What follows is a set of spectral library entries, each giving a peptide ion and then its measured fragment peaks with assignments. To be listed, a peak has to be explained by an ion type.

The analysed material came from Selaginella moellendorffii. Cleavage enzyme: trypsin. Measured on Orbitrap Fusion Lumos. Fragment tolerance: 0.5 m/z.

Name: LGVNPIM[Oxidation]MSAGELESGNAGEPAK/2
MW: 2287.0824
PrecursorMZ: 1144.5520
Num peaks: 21
572.5 12 y6
741.8 12 b7
830.6 45 y9
831.8 13 y9 isotope
941.6 12 b9-18 or y10-18
953.4 100 y19^2
959.5 14 y10 or b9
1010.3 42 y20^2
1072.7 52 y11
1073.8 42 y11 isotope
1258.9 87 y13
1260.1 29 y13 isotope
1329.9 63 y14
1331.0 34 y14 isotope
1417.1 38 y15
1546.1 21 b15
1547.3 14 b15 isotope
1548.1 34 y16
1549.2 31 y16 isotope
1695.2 33 y17
1696.0 22 y17 isotope
Confidence in the match: fairly high, 85%
Alternative assignments: LGVNPIMM[Oxidation]SAGELESGNAGEPAK - very low, 15%

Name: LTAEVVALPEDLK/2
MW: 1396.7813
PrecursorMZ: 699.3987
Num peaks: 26
415.3 11 b4
496.4 9 b5-18
514.4 23 b5
595.5 15 b6-18
601.5 100 y5
602.4 29 y5 isotope
613.5 28 b6
614.6 11 b6 isotope
666.6 24 b7-18
667.6 13 b7-18 isotope
684.6 44 b7
685.6 16 b7 isotope
690.2 56 p-18^2
714.6 58 y6
715.6 19 y6 isotope
785.6 68 y7
786.7 19 y7 isotope
797.7 63 b8
798.7 25 b8 isotope
884.7 80 y8
885.6 25 y8 isotope
983.8 21 y9
984.8 11 y9 isotope
1112.8 8 y10
1138.9 7 b11
1184.0 13 y11
Confidence in the match: high, 99%

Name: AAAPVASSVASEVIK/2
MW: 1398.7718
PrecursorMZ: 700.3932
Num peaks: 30
392.3 2 b5-18
410.3 2 b5
481.4 6 b6
488.5 3 y4
575.5 10 y5
576.6 3 y5 isotope
594.1 100 y12^2
629.6 32 y13^2
646.5 11 y6
647.6 4 y6 isotope
655.5 3 b8
736.6 4 b9-18
745.7 5 y7
746.8 2 y7 isotope
754.6 3 b9
825.6 4 b10
826.8 3 b10 isotope
832.6 7 y8
833.6 4 y8 isotope
912.7 3 b11
919.7 20 y9
920.7 10 y9 isotope
990.8 11 y10
991.8 4 y10 isotope
1122.8 32 b13-18
1123.8 15 b13-18 isotope
1186.9 11 y12
1187.9 4 y12 isotope
1253.9 4 b14
1254.9 2 b14 isotope
Confidence in the match: high, 99%

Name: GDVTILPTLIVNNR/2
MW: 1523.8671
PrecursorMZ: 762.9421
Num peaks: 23
403.3 10 y3
468.4 14 b5-18
469.4 5 b5-18 isotope
486.4 10 b5
502.4 10 y4
571.6 6 a6
581.5 30 b6-18
582.6 5 b6-18 isotope
599.5 35 b6
600.5 13 b6 isotope
615.7 10 y5
754.3 23 p-18^2
910.7 10 b9
911.8 4 b9 isotope
926.7 100 y8
927.8 56 y8 isotope
1023.8 9 b10
1024.8 5 b10 isotope
1039.9 62 y9
1040.8 41 y9 isotope
1122.9 4 b11
1123.9 3 b11 isotope
1152.9 3 y10
Confidence in the match: high, 98%

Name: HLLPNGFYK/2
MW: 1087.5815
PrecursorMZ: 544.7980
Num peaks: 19
251.1 26 b2
310.3 3 y2
346.3 18 b3-18
364.3 8 b3
365.3 2 b3 isotope
514.5 3 y4
535.7 22 p-18^2
708.6 3 y6-17
725.6 58 y6
726.6 19 y6 isotope
779.6 12 b7
780.7 4 b7 isotope
820.6 3 y7-18
838.6 100 y7
839.6 43 y7 isotope
942.7 10 b8
943.8 4 b8 isotope
951.8 22 y8
952.7 13 y8 isotope
Confidence in the match: high, 99%